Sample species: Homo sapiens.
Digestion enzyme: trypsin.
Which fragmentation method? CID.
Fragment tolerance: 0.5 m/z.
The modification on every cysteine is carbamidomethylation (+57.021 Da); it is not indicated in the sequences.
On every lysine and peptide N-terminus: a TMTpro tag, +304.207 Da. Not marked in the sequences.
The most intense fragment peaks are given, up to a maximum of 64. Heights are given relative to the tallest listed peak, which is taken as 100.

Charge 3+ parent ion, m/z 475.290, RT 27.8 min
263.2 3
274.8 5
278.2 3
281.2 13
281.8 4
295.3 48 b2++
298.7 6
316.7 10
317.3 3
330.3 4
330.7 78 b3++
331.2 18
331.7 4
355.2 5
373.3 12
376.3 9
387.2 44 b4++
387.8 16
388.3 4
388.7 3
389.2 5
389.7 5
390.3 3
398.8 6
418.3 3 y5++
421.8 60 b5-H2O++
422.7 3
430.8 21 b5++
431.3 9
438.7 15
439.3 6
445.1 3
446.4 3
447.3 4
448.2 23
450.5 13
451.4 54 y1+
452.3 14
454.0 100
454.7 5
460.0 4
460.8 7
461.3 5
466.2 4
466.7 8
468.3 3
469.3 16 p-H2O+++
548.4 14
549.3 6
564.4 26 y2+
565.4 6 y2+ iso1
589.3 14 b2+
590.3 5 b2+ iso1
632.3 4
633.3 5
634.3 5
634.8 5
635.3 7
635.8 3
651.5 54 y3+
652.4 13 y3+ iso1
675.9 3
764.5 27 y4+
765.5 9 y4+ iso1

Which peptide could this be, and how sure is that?
M[+15.9949]HALSLK
Conf.: firm

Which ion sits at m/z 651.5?
The annotation at m/z 651.5 is y3+, which stands for the last 3 residues (SLK), charge 1+.

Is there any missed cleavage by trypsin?
None were missed.

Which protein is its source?
Nuclear pore complex protein Nup155 (NUP155, O75694), residues 1241 to 1247.